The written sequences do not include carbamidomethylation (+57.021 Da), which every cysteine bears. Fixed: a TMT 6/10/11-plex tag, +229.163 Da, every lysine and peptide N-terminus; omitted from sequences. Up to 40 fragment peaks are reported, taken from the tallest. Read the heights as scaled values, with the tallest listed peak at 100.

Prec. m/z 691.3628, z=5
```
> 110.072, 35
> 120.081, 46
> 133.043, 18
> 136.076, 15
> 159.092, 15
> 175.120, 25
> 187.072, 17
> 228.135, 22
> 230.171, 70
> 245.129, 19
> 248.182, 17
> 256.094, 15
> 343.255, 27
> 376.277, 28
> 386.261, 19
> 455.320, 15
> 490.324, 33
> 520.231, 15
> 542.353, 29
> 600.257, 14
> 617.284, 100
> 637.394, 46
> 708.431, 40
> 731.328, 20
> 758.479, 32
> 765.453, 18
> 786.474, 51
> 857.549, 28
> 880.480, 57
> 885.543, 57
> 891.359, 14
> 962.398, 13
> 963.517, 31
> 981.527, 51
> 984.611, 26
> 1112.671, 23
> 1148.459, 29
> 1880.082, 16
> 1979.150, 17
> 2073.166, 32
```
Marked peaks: {"120.081": "F immonium", "133.043": "C(cam) immonium", "175.120": "y1", "187.072": "internal-GE", "228.135": "internal-VQ", "230.171": "whole tag", "245.129": "internal-PF", "343.255": "b1", "455.320": "internal-PK", "490.324": "b2", "520.231": "y4", "542.353": "internal-PKS", "600.257": "y5-NH3", "617.284": "y5", "637.394": "b3", "708.431": "b4", "731.328": "y6", "765.453": "b5", "786.474": "internal-PKSPF", "880.480": "b6", "885.543": "internal-PKSPFV", "891.359": "y7", "962.398": "y8", "963.517": "b7-H2O", "981.527": "b7", "1148.459": "y10", "1880.082": "b13", "1979.150": "b14"}
Proposed peptide: IFFAGDTIPKSPFVVQVGEACNPNACR (firm)
Mods: only the fixed ones; Elemental formula: C149[13C]8H244N38[15N]2O43S2; Calculated monoisotopic mass: 3451.7786 Da; Error: -0.3 ppm; Intensity explained: 76%; Bonds covered: 16 of 26; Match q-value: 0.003; Protein: Filamin-B (FLNB, O75369); Protein positions: 430-456; Order taken from the database: I8-F13, V15-V17, G18-E19, N24-C26

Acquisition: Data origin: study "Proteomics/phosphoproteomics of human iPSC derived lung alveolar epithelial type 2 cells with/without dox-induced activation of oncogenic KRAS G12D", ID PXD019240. Organism(s): Homo sapiens. Sample conditions: strain: iPSC line with NKX2-1 GFP and SFTPC tdTomato reporters; material: iPSC-derived alveolar epithelial type 2 cells; genotype: doxycycline-inducible KRAS G12D in AAVS1; extract: whole proteome; tmt mix: doxycycline vs vehicle. For digestion, trypsin was used. Spectra from Q Exactive HF-X. Where isotope peaks gave a fragment's charge, it was converted to its singly charged m/z.